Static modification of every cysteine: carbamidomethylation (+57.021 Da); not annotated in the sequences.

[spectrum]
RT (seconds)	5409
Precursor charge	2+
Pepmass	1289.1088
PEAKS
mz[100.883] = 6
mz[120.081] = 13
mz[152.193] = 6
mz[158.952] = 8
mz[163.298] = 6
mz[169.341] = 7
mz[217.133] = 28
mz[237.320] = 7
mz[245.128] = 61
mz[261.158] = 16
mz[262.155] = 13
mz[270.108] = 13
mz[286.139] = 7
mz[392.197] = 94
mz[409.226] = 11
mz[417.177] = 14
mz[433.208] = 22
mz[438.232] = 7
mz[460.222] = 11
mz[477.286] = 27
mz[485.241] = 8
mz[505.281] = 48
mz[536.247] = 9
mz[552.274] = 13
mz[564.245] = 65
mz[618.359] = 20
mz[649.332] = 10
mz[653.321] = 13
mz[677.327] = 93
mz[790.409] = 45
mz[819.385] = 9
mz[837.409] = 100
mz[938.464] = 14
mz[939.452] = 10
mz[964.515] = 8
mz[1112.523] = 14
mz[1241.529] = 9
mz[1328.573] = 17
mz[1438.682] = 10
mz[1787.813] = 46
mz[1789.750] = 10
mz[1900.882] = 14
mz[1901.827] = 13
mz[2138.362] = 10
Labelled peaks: 120.081 = immonium F; 217.133 = int. PF-CO; 245.128 = int. PF; 261.158 = int. FI; 270.108 = b3; 286.139 = int. STP; 392.197 = int. PFF; 417.177 = b4; 438.232 = y4; 505.281 = int. PFFI; 536.247 = a5; 552.274 = y6; 564.245 = b5; 618.359 = int. PFFIL; 649.332 = a6; 653.321 = y7; 677.327 = b6; 790.409 = b7; 819.385 = y9-H2O; 837.409 = y9; 938.464 = y10; 1112.523 = y12; 1328.573 = y14; 1787.813 = y18; 1900.882 = y19
ID: GDPFFILPSFQSESSTPSTGGFSGK, 99%
PTMs: none; Error: -1.6 ppm; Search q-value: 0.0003; From protein: Brefeldin A-inhibited guanine nucleotide-exchange protein 3 (ARFGEF3, Q5TH69); Protein positions: 1934-1958; Species: Homo sapiens

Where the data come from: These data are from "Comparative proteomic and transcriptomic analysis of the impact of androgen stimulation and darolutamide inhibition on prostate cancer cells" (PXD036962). Sample organism: Homo sapiens. Recorded for this sample: strain: VCaP; material: prostate cancer cell line. The proteins were cleaved with trypsin. The instrument was Q Exactive Plus, and the fragmentation method was HCD.